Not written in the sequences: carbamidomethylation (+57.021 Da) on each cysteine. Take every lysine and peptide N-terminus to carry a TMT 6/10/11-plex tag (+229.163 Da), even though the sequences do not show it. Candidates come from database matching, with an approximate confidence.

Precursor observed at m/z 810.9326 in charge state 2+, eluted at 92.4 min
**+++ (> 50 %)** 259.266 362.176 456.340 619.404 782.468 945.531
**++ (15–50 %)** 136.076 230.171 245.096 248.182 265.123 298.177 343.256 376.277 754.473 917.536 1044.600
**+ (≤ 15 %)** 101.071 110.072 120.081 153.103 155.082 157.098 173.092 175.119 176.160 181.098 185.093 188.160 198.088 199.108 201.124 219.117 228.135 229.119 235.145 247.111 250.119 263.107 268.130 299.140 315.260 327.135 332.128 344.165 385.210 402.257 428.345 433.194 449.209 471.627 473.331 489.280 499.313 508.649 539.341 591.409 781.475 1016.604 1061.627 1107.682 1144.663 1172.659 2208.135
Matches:
1. LLYYYVQSPM(+15.99)V (secure, 99%)
Modified residues: oxidation on M10
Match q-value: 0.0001
Taxon: Bacillus subtilis
Assignments:
imm(Q) 101.071
imm(Y) 136.076
internal SP-CO 157.098
internal SP 185.093
y2-CH4SO 201.124
internal VQ 228.135
cleaved tag 230.171
internal PM(+15.99) 245.096
y2-H2O 247.111
y2 265.123
y3-CH4SO 298.177
internal YY-CO 299.140
a1 315.260
internal YY 327.135
internal SPM(+15.99) 332.128
b1 343.256
y3-H2O 344.165
y3 362.176
y4-CH4SO 385.210
a2 428.345
y4 449.209
b2 456.340
a3 591.409
b3 619.404
a4 754.473
b4 782.468
a5 917.536
b5 945.531
a6 1016.604
b6 1044.600
a7 1144.663
b7 1172.659

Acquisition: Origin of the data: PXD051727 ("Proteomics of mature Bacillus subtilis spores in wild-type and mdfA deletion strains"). Organism of origin: Bacillus subtilis PY79. Recorded for this sample: strain: PY79; material: mature spores; extract: high pH reversed-phase peptide fraction; fraction: 6. The proteins were cleaved with trypsin. Instrument: Orbitrap Fusion.